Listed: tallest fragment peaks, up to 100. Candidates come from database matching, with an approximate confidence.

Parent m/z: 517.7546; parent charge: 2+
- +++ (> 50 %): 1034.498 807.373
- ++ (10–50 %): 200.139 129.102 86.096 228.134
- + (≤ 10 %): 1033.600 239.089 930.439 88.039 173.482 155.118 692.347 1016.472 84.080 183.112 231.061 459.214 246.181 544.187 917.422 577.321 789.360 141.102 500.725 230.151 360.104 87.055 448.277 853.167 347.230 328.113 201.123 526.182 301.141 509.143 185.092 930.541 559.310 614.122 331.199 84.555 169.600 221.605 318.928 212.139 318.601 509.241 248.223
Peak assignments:
246.181	y2
347.230	y3
448.277	y4
577.321	y5
692.347	y6
807.373	y7
228.134	b2
917.422	b8
459.214	b8(2+)
559.310	y5-H2O
789.360	y7-H2O
87.055	a1
200.139	a2
509.241	prec-NH3(2+)
1034.498	prec
212.139	int. TK-H2O
230.151	int. TK
231.061	int. DD
331.199	int. TTK
360.104	int. DDE
84.080	immonium K-NH3
86.096	immonium L/I
88.039	immonium D
Candidate peptides:
1. NIDDETTKV [99%]
Formula: C42H71N11O19
Backbone bonds with an ion: 7 of 8
Source protein: Meiosis-specific with OB domain-containing protein (MEIOB, Q8N635)
Protein positions: 332-340
Measured neutral mass: 1033.495 Da

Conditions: The origin of the sample is Homo sapiens. Recorded for this sample: run type: fraction series; strain: SK-N-MC expressing HLA-A*02:01; material: cells; health: Ewing sarcoma; treatment: untreated; extract: HLA class I peptides (bb7.2 immunoprecipitation); fraction: 10. Sample preparation did not include digestion with a protease. MS/MS acquired on Orbitrap Fusion.